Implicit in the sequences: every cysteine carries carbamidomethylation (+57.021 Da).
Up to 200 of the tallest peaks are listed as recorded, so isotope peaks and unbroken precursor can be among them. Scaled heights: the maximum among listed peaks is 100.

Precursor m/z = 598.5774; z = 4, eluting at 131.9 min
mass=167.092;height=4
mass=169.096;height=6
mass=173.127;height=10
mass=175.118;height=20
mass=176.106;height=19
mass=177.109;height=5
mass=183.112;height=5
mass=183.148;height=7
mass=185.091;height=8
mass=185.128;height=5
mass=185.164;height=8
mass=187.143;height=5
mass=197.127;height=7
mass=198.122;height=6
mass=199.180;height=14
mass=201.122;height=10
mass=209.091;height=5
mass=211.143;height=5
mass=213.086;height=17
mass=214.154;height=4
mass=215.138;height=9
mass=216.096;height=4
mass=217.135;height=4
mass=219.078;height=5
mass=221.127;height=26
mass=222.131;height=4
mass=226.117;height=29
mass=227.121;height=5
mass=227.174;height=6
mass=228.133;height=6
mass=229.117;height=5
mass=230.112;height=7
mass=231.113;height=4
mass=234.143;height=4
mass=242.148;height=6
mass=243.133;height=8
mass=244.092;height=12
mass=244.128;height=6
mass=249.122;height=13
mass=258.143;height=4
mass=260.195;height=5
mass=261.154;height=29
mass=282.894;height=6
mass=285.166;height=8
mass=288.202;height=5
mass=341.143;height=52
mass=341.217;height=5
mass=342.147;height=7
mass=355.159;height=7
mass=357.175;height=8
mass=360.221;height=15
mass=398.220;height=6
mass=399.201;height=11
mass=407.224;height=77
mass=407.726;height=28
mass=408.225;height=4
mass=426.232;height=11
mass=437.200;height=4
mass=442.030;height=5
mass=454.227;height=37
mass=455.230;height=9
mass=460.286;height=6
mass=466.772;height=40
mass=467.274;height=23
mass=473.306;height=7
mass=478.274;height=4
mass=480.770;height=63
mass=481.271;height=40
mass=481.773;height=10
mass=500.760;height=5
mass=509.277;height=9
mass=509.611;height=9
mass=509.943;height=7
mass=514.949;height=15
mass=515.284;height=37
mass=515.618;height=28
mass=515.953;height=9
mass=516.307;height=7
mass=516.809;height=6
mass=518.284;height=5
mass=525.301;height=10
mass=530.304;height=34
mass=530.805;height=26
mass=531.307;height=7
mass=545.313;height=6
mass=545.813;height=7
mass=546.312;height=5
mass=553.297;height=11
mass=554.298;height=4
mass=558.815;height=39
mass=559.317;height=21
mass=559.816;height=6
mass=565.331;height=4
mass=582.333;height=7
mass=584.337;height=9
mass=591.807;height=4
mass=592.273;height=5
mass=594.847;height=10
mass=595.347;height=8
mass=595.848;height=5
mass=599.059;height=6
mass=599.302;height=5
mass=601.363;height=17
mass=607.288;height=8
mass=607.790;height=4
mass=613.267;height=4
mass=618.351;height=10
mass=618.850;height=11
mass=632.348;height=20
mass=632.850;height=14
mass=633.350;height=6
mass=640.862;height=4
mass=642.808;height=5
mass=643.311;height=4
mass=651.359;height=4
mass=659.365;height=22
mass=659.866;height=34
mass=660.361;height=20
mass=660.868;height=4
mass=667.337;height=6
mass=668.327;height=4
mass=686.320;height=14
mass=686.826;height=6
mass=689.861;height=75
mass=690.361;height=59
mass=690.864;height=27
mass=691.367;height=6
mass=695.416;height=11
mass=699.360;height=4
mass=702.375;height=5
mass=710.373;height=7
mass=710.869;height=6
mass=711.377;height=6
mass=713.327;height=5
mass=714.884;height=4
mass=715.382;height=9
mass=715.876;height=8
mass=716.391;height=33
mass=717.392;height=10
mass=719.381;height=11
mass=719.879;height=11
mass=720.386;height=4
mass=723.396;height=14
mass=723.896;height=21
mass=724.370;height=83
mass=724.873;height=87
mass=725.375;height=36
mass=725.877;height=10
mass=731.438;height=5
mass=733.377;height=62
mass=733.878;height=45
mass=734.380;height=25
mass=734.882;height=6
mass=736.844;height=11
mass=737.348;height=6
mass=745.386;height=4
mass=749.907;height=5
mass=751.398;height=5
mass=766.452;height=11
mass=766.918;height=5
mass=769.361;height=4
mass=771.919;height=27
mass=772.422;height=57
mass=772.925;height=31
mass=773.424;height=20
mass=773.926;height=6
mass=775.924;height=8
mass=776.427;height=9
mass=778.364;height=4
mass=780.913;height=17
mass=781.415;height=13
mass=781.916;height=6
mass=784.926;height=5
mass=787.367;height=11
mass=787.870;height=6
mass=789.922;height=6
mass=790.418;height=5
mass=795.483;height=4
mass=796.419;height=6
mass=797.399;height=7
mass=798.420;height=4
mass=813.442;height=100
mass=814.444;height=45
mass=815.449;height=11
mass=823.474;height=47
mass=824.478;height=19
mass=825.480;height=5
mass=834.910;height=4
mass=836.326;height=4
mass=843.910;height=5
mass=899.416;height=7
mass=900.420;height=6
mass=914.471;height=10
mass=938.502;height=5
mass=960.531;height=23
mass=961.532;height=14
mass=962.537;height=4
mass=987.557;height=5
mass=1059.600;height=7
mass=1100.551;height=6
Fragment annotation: y2 +NK (261.154), y3 +V (360.221), y4 +L (473.306), y5 +Q (601.363), y6 +D (716.391), y7 +P (813.442), y7++ (407.224), b3 +GAR (285.166), b6 +PLS (582.333), b7 +L (695.416), b8 +A (766.452), b9 +G (823.474), b10 +H (960.531), b10++ (480.770), b11 +V (1059.600), b11++ (530.304), b12++ +G (558.815), b13++ +F (632.348), b14++ +D (689.861), b15++ +S (733.377), b16++ +L (789.922), y2-NH3 (244.128), y5-NH3 (584.337), y6-NH3 (699.360), y7-NH3 (796.419), y7-H2O++ (398.220), b5-NH3 (478.274), b15-H2O++ (724.370), b16-H2O++ (780.913), a9 (795.483), int(LS-CO) (173.127), int(LS-H2O) (183.112), int(PL-CO) (183.148), int(PD-CO) (185.091), int(LA) (185.128), int(LS) (201.122), int(PL) (211.143), int(PD) (213.086), int(QL-CO) (214.154), int(DQ-CO) (216.096), int(QL) (242.148), int(DQ) (244.092), int(PDQ) (341.143), int(QLV) (341.217), int(DQL) (357.175), int(LPDQ) (454.227), int(PDQLV) (553.297), int(PDQLVN) (667.337), int(PDQ) isotope (342.147), y7++ isotope (407.726), y7++ 2nd isotope (408.225), int(LPDQ) isotope (455.230), b10++ isotope (481.271), b10++ 2nd isotope (481.773), b11++ isotope (530.805), b11++ 2nd isotope (531.307), int(PDQLV) isotope (554.298), b12++ isotope (559.317), b12++ 2nd isotope (559.816), b13++ isotope (632.850), b13++ 2nd isotope (633.350), b14++ isotope (690.361), b14++ 2nd isotope (690.864), b14++ 3rd isotope (691.367), y6 isotope (717.392), b15-H2O++ isotope (724.873), b15-H2O++ 2nd isotope (725.375), b15-H2O++ 3rd isotope (725.877), b15++ isotope (733.878), b15++ 2nd isotope (734.380), b15++ 3rd isotope (734.882), b16-H2O++ isotope (781.415), b16-H2O++ 2nd isotope (781.916), b16++ isotope (790.418), y7 isotope (814.444), y7 2nd isotope (815.449), b9 isotope (824.478), b9 2nd isotope (825.480), b10 isotope (961.532), b10 2nd isotope (962.537)
Proposed sequence: GARPLSLAGHVGFDSLPDQLVNK
Probability correct: 99%
Formula: C106H171N31O32; Calculated monoisotopic mass: 2390.2706 Da; Intensity explained: 59%; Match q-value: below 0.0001; Neutral mass: 2390.280 Da; Stretches of unproven order: G1-R3, P4-S6, N22-K23

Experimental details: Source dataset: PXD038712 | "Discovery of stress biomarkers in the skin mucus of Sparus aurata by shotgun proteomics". The sample was taken from Sparus aurata. The sample: material: skin mucus; treatment: hypoxia. enzyme=trypsin. Run on Q Exactive.